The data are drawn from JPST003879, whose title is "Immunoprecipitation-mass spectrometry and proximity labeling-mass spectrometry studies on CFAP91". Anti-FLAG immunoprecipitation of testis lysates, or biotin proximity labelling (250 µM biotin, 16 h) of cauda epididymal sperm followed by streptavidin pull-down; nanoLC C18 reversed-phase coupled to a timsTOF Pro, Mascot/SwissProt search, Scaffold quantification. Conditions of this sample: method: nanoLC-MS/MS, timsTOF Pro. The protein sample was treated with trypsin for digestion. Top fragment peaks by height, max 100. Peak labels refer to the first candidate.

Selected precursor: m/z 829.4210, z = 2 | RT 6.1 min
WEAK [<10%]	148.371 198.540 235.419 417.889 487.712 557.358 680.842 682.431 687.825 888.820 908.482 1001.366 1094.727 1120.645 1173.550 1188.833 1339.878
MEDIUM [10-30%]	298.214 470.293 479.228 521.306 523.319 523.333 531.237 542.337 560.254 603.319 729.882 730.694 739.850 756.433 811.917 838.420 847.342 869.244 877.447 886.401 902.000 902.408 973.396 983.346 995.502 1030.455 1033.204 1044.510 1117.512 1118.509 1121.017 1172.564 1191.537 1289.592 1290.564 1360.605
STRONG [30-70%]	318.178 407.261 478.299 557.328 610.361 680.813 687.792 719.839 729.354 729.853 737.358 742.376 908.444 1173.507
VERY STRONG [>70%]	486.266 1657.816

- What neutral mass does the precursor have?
  By the relation M = (m/z − 1.00728) × 2, M is 1656.827 Da.

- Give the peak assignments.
  m/z 318.178: y3 +GNK
m/z 486.266: y5 +PA
m/z 742.376: y7 +QQ
m/z 902.408: y8 +C(cam)
m/z 1030.455: y9 +Q
m/z 1117.512: y10 +S
m/z 1289.592: y12 +TA
m/z 1360.605: y13 +A
m/z 680.813: y13^2
m/z 737.358: y14^2 +L
m/z 298.214: b3 +ALL
m/z 470.293: b5 +AT
m/z 756.433: b8 +ASQ
m/z 1044.510: b10 +C(cam)Q
m/z 1172.564: b11 +Q
m/z 523.319: b6-H2O
m/z 610.361: b7-H2O
m/z 1657.816: prec

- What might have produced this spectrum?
  1) ALLATASQC(cam)QQPAGNK (firm)

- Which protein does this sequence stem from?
  Adenylyl cyclase-associated protein 1 (Cap1, P40124), residues 84 to 99.

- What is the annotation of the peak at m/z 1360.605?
  The ion at m/z 1360.605 is y13, corresponding to the last 13 residues (ATASQCQQPAGNK), charge 1+.